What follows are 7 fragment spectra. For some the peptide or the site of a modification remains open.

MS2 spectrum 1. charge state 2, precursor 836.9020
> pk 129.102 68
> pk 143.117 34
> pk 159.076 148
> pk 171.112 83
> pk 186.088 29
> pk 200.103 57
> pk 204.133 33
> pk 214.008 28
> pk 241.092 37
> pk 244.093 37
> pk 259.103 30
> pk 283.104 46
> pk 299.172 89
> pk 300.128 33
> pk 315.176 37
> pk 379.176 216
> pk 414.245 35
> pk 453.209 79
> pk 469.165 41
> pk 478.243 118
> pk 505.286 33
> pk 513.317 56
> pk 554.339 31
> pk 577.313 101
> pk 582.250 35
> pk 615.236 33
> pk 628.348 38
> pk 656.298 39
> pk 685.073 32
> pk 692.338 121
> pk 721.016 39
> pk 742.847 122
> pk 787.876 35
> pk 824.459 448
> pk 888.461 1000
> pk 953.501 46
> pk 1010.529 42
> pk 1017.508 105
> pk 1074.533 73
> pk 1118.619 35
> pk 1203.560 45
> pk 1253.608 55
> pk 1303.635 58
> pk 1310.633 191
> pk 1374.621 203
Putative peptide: VAQGNE[+57.0215]EPVDVVGM[+15.9949]R (0.50); VAQGNEE[+57.0215]PVDVVGM[+15.9949]R (0.20)
The doubt is over which residue is modified.
Peaks accounted for (top candidate): 143.117 (a2), 171.112 (b2), 186.088 (internal-QG), 200.103 (internal-AQ), 299.172 (b3), 300.128 (internal-QGN), 315.176 (y3-CH4SO), 379.176 (y3), 414.245 (y4-CH4SO), 453.209 (b5-NH3), 478.243 (y4), 513.317 (y5-CH4SO), 577.313 (y5), 656.298 (b6), 692.338 (y6), 742.847 (y13-H2O(2+)), 824.459 (y8-CH4SO), 888.461 (y8), 953.501 (y9-CH4SO), 1017.508 (y9), 1203.560 (y10), 1253.608 (y11-CH4SO), 1310.633 (y12-CH4SO), 1374.621 (y12)

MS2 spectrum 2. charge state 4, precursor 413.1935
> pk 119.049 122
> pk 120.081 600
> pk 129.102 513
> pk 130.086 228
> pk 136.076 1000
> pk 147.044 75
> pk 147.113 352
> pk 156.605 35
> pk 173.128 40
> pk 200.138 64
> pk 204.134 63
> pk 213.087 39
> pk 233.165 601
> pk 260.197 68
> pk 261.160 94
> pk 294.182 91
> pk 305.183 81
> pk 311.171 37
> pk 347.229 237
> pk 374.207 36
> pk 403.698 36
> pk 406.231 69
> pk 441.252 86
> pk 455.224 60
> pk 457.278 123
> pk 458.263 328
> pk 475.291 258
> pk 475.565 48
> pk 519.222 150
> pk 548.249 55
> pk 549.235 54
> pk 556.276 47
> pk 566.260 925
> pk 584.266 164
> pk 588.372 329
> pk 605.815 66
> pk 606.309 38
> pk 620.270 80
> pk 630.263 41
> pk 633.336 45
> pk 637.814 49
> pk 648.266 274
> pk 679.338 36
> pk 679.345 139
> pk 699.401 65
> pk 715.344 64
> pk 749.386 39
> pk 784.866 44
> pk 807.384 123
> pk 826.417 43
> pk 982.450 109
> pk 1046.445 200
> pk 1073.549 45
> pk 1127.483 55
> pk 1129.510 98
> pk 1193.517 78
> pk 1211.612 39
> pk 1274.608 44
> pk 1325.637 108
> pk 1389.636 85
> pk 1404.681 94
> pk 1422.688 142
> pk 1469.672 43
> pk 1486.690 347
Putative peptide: YPDHMKQH[+57.0215]DFFK (0.25); YPDH[+57.0215]MKQHDFFK (0.25); YPDHM[+57.0215]KQHDFFK (0.10); YPDHMK[+57.0215]QHDFFK (0.05)
The doubt is over which residue is modified.
Peaks accounted for (top candidate): 120.081 (F immonium), 129.102 (y1-H2O), 130.086 (y1-NH3), 136.076 (Y immonium), 147.113 (y1), 294.182 (y2), 441.252 (y3), 556.276 (y4), 637.814 (y9(2+)), 1274.608 (y9), 1389.636 (y10), 1469.672 (y11-NH3), 1486.690 (y11)

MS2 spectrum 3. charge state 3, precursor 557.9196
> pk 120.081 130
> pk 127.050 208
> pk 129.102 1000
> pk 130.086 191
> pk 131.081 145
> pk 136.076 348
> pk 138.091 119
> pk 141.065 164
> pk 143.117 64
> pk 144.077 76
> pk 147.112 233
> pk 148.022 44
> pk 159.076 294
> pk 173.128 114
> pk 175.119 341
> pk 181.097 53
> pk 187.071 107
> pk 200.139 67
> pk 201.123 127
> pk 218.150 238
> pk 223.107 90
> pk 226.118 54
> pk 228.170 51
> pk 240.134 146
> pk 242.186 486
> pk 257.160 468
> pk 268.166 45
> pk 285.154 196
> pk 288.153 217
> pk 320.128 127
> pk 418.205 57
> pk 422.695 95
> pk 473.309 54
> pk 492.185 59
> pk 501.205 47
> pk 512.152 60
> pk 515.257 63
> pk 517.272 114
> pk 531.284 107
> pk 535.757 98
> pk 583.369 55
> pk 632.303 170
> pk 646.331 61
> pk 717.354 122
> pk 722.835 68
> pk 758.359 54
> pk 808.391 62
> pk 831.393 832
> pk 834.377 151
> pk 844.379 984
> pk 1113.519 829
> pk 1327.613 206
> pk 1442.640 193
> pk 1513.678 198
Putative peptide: GTADAGEHVSD[+57.0215]EIDAK (0.25); GTADAGEHVSDEID[+57.0215]AK (0.25); GTADAGEHVSDE[+57.0215]IDAK (0.20)
The doubt is over which residue is modified.
Peaks accounted for (top candidate): 129.102 (y1-H2O), 130.086 (y1-NH3), 131.081 (a2), 141.065 (b2-H2O), 147.112 (y1), 159.076 (b2), 200.139 (y2-H2O), 201.123 (y2-NH3), 218.150 (y2), 288.153 (y5(2+)), 535.757 (y9(2+)), 834.377 (y7), 1327.613 (y12), 1442.640 (y13), 1513.678 (y14)

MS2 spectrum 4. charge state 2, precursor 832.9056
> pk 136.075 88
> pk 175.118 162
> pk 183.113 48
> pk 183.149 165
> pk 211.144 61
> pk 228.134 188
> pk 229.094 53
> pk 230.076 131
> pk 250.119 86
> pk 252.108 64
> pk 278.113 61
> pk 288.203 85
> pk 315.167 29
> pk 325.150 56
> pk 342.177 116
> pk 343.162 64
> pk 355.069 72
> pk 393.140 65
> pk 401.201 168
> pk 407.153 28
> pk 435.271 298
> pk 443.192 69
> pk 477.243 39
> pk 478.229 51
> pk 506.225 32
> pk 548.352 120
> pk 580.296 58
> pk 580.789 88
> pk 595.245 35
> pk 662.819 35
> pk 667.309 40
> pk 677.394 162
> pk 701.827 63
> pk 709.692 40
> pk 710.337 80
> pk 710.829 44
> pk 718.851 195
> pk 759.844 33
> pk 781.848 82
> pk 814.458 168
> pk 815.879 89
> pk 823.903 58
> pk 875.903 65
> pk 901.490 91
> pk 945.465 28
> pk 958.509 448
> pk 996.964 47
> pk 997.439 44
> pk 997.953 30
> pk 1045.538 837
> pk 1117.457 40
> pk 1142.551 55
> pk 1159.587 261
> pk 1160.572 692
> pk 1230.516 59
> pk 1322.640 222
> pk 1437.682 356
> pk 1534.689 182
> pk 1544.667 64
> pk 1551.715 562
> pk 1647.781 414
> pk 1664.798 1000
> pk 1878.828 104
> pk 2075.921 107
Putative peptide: LNN[+0.9840]YNSGSHEIFLR (0.95); LN[+0.9840]NYNSGSHEIFLR (0.05)
The doubt is over which residue is modified.
Modified residues: deamidation on N3
Bonds covered: 13 of 13
Peaks accounted for (top candidate): 136.075 (Y immonium), 175.118 (y1), 228.134 (b2), 230.076 (internal-NN[+0.9840]), 250.119 (internal-YN-CO), 278.113 (internal-YN), 288.203 (y2), 315.167 (a3), 325.150 (b3-H2O), 343.162 (b3), 393.140 (internal-NN[+0.9840]Y), 435.271 (y3), 478.229 (a4), 506.225 (b4), 548.352 (y4), 580.296 (y10(2+)), 677.394 (y5), 710.337 (y12-H2O(2+)), 710.829 (y12-NH3(2+)), 814.458 (y6), 823.903 (p-H2O(2+)), 901.490 (y7), 958.509 (y8), 1045.538 (y9), 1117.457 (b10), 1142.551 (y10-NH3), 1159.587 (y10), 1322.640 (y11), 1437.682 (y12), 1534.689 (y13-NH3), 1551.715 (y13), 1664.798 (p)

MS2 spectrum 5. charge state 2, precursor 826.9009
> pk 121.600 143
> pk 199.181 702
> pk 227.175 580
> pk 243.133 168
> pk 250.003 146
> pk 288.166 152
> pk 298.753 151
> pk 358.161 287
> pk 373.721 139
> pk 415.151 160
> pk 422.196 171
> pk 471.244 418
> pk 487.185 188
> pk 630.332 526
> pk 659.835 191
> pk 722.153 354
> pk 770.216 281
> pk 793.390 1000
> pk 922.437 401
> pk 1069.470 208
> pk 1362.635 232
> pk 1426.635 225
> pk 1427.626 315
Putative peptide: none found

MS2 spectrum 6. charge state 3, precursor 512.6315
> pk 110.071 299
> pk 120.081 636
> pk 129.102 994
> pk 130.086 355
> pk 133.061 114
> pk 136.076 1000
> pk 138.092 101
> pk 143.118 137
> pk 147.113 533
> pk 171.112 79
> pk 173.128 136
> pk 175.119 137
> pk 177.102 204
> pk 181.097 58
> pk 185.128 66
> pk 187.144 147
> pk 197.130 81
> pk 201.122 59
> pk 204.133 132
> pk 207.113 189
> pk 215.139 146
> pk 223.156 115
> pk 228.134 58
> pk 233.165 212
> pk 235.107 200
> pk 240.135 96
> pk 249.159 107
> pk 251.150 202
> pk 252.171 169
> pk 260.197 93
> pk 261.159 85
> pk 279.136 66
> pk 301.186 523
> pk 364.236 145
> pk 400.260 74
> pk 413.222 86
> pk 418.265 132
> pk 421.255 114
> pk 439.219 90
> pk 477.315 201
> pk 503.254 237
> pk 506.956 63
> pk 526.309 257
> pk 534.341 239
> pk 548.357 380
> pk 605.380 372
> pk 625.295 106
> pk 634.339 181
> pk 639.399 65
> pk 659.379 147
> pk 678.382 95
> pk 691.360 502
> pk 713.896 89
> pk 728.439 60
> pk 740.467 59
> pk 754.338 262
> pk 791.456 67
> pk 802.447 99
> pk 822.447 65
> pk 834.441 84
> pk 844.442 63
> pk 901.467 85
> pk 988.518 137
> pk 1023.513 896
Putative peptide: HILIAPTVSE[+57.0215]SALK (0.70)
Peaks accounted for: 110.071 (H immonium), 129.102 (y1-H2O), 130.086 (y1-NH3), 147.113 (y1), 201.122 (y4-NH3(2+)), 223.156 (a2), 251.150 (b2), 260.197 (y2), 364.236 (b3), 400.260 (y4-H2O), 418.265 (y4), 477.315 (b4), 506.956 (p-NH3(3+)), 548.357 (b5), 691.360 (y6), 728.439 (b7-H2O), 988.518 (y9)

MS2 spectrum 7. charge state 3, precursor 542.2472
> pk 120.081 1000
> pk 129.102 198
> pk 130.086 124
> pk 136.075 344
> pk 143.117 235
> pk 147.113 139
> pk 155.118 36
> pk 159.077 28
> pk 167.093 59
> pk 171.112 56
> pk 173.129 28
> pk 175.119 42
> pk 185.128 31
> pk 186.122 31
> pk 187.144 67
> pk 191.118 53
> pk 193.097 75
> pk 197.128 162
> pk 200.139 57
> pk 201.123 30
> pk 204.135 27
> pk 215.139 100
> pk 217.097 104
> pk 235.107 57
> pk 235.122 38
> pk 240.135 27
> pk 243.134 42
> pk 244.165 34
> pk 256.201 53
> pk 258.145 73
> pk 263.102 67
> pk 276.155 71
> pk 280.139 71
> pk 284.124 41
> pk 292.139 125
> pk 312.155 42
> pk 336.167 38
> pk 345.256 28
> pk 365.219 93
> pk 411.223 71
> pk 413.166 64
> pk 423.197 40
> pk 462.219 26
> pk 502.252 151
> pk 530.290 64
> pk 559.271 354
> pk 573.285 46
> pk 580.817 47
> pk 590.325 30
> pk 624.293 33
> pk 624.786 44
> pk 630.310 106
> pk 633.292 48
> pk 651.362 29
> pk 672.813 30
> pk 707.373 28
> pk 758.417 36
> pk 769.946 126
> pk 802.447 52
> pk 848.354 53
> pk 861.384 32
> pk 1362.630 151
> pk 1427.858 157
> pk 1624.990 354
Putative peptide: FDPHTSYFAPE[+57.0215]EK (0.75)
Peaks accounted for: 120.081 (F immonium), 129.102 (y1-H2O), 130.086 (y1-NH3), 136.075 (Y immonium), 147.113 (y1), 235.107 (a2), 258.145 (y2-H2O), 263.102 (b2), 276.155 (y2), 280.139 (y4(2+)), 284.124 (internal-PE[+57.0215]), 336.167 (internal-PHT), 413.166 (internal-PE[+57.0215]E), 423.197 (internal-PHTS), 462.219 (y3), 559.271 (y4), 624.293 (y10-H2O(2+)), 630.310 (y5), 633.292 (y10(2+)), 672.813 (y11-H2O(2+)), 848.354 (b7), 1362.630 (y11)

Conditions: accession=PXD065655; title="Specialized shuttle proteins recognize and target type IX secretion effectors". In terms of species, the sample is from Flavobacterium johnsoniae. The proteins underwent trypsin digestion. The data come from Q Exactive Plus. Fragment m/z values are singly charged equivalents where a charge could be assigned, and as recorded otherwise.